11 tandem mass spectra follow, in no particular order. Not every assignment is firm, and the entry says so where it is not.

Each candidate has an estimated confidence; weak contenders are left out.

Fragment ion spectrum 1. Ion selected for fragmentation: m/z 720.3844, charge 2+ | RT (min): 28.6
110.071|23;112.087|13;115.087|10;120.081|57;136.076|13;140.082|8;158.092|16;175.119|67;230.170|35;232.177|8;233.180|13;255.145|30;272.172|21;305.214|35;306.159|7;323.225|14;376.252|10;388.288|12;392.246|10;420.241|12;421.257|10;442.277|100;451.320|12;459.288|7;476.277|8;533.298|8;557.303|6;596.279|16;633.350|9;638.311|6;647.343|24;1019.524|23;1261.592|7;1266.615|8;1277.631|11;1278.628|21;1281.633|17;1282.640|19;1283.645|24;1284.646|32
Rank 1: [+304.2071]-SMDTYSK[+304.2071]
How sure: 35%
Close rivals: [+304.2071]-DVNQQEFVR isolated at M+1 - 5%
Marked peaks, assuming the first: 136.076: Y immonium, 305.214: tag ion, 392.246: b(1), 451.320: y(1), 638.311: b(3)

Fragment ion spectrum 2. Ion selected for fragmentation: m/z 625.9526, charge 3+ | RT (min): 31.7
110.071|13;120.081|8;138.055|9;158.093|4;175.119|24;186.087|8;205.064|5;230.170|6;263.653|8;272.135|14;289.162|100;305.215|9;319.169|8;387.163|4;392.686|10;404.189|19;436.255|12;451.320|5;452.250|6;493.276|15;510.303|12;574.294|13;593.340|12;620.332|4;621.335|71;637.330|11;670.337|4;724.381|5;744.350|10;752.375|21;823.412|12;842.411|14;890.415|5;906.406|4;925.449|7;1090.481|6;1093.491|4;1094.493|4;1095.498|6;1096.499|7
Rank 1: no confident match

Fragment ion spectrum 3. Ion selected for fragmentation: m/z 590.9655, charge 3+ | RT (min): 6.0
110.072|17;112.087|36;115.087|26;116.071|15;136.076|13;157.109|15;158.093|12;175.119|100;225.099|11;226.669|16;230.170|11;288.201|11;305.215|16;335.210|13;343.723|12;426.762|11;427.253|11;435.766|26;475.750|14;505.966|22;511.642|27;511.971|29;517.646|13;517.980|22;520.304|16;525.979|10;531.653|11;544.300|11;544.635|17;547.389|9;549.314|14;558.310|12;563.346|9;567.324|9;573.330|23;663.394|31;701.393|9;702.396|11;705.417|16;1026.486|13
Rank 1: unknown

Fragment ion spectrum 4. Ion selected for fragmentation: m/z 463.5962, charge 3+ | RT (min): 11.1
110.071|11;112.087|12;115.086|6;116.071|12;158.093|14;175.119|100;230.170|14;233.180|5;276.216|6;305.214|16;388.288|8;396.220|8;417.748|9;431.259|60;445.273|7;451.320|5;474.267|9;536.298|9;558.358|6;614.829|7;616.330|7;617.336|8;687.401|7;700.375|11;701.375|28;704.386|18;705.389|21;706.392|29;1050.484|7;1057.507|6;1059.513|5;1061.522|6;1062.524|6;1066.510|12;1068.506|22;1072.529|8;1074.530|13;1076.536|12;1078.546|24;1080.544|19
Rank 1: [+304.2071]-SGSMK[+304.2071]DR
How sure: 30%
Marked peaks: 112.087: R-NH3 immonium, 158.093: y(1)-NH3, 175.119: y(1), 305.214: tag ion, 431.259: b(2)-H2O, 536.298: b(3)

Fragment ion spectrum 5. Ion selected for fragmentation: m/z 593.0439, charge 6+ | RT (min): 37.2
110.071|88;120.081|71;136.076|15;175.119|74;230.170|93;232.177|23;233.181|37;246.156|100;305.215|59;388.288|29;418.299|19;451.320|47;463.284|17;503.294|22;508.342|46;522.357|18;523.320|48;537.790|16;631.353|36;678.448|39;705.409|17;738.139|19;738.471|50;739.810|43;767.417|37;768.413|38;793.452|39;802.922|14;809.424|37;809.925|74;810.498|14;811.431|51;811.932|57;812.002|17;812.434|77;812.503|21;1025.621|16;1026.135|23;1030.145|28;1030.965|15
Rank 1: no reliable match

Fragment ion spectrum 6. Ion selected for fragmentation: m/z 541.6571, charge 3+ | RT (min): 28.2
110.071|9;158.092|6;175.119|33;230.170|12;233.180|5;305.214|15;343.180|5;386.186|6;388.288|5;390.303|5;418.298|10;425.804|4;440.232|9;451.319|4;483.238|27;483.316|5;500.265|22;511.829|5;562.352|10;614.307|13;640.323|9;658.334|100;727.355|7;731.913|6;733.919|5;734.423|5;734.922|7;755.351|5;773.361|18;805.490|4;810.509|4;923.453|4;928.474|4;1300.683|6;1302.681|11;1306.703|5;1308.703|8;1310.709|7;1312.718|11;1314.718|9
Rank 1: unknown

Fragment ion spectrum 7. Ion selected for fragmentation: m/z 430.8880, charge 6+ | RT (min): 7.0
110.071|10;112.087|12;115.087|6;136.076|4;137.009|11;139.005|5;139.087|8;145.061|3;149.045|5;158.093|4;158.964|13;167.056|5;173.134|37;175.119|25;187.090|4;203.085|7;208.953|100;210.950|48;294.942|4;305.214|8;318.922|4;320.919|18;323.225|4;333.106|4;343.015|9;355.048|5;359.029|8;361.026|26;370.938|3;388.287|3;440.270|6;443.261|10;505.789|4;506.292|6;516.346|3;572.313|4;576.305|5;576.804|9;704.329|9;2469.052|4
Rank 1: no reliable match

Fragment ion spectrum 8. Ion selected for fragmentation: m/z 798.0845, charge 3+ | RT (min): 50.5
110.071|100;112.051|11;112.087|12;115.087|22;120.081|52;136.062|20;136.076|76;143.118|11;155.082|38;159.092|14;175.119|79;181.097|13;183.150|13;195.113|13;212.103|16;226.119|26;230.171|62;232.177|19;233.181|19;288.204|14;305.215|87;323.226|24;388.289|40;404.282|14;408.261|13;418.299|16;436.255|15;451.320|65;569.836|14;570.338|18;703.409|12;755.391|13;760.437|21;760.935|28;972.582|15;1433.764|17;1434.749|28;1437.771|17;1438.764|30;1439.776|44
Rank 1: no reliable match

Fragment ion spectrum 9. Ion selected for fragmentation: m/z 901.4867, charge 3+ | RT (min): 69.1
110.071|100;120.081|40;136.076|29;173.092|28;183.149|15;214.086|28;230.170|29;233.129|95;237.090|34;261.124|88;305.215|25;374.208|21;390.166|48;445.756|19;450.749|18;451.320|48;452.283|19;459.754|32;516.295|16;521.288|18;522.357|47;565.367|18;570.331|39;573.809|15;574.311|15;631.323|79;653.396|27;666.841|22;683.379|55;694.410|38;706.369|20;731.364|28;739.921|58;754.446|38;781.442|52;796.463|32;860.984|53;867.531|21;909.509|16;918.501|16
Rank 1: none found

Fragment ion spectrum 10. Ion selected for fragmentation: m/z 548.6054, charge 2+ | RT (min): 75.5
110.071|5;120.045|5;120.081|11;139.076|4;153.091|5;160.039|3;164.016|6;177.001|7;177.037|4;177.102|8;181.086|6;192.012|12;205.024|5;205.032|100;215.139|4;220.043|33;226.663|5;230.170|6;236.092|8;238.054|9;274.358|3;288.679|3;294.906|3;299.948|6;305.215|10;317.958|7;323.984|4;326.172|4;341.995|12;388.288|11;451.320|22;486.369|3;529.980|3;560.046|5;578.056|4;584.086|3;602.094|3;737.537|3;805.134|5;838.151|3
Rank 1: unknown

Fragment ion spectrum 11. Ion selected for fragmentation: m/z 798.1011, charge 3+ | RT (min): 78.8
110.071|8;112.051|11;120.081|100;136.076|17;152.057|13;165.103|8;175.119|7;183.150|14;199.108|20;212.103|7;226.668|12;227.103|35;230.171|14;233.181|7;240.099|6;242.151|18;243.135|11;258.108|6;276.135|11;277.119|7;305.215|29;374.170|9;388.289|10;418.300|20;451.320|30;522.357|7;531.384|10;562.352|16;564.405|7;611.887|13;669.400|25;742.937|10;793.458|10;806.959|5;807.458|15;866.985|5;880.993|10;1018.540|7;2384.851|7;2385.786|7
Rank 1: no confident match

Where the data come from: Sample origin: Homo sapiens. Conditions of this sample: strain: LNCaP; material: nuclear lysate. Enzyme used for proteolysis: trypsin. Spectra were acquired by HCD fragmentation; the instrument was Orbitrap Exploris 480.